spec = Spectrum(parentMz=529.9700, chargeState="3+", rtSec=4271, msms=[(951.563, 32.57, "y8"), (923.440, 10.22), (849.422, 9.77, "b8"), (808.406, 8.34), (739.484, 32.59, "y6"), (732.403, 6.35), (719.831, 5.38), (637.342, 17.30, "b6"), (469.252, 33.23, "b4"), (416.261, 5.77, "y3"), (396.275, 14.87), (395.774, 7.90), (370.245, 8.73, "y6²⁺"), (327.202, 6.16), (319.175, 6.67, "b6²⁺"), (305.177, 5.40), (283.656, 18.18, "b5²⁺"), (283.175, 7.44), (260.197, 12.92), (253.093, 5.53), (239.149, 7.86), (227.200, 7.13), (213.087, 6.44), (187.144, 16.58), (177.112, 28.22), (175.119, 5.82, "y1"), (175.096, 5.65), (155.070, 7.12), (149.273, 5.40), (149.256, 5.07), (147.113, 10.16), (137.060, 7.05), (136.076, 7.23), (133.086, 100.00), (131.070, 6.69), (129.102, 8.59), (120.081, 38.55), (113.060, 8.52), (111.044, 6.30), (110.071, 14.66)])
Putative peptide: SRPQPAPDPLLLQR, probability 85%
Intensity explained: 31% | Backbone bonds with an ion: 6 of 13 | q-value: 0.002 | Protein match: Fermitin family homolog 3 (Fermt3, Q8K1B8) | Cleavage: one end was not made by the enzyme | Order not shown by the fragments: S1-Q4, P7-D8, P9-L11, L12-Q13

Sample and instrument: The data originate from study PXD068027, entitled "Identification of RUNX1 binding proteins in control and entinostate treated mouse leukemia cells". This sample is of Mus musculus origin. Digested with trypsin. MS/MS on Orbitrap Fusion Lumos, fragmentation by HCD.